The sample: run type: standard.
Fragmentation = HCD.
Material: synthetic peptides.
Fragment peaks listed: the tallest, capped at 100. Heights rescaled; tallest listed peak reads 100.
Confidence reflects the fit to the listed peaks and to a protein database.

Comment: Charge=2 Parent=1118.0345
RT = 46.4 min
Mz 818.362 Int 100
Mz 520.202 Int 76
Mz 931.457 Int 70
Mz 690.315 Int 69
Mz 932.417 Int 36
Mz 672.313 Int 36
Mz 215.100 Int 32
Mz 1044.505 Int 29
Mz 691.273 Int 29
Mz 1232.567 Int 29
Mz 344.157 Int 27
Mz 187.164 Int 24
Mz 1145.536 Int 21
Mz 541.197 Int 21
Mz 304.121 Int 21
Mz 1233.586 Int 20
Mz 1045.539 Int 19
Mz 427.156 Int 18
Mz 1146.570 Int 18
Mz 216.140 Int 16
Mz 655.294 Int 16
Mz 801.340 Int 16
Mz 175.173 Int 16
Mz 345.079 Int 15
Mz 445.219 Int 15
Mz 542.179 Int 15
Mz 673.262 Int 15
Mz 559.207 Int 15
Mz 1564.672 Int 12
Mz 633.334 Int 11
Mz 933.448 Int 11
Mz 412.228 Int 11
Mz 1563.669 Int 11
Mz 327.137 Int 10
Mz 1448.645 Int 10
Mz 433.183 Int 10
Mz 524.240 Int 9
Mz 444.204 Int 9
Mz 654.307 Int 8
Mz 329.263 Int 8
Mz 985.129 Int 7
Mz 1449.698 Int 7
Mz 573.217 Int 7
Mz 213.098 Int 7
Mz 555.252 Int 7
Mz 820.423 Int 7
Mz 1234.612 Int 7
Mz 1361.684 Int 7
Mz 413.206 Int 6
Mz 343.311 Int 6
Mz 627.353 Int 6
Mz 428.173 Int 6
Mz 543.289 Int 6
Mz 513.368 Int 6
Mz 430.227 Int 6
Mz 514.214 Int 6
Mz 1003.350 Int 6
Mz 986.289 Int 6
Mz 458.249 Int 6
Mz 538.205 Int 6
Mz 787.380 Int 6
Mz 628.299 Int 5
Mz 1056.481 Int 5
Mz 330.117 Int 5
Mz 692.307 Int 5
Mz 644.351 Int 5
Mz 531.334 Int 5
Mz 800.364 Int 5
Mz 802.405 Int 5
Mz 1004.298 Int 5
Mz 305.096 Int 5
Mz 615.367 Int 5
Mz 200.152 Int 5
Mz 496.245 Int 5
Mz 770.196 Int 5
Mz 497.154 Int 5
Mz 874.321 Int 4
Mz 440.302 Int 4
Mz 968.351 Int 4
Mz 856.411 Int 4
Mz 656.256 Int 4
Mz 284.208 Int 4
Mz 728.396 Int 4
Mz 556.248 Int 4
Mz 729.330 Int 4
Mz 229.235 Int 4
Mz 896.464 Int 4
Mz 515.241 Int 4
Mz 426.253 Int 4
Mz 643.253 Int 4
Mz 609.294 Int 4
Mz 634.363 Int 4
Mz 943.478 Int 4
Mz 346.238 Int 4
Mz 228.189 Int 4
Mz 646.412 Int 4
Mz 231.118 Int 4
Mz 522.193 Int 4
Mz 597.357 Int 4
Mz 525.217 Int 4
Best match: DVETNIDSESTLIQGISEER, weak, 60%
Neutral mass: 2234.054 Da
Matched peaks:
672.313,b6
215.100,b2
655.294,b6-17
654.307,b6-18
1361.684,y12